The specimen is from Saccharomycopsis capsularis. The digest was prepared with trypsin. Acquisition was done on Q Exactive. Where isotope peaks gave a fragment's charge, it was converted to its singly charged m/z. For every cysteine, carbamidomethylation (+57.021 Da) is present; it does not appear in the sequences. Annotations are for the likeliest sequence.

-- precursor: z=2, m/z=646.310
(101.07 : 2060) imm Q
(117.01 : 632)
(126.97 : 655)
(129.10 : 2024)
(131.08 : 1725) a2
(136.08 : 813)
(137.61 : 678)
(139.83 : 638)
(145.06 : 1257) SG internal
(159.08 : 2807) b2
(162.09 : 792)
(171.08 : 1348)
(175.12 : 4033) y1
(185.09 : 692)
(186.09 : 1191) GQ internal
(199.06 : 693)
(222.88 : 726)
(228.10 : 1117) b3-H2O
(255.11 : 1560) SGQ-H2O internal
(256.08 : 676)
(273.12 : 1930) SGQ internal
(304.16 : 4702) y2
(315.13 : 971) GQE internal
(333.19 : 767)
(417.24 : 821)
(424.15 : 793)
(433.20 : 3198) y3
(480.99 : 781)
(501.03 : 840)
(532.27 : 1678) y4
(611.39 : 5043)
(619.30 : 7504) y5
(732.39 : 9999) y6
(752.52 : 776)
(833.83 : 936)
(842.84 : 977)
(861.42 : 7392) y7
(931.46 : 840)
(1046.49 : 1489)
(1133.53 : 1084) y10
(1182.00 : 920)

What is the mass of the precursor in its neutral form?
1290.605 Da = 2 × (m/z − 1.00728).

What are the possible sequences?
ASSGQELSVEER, near certain, 99%

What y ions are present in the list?
y1, y2, y3, y4, y5, y6, y7 and y10.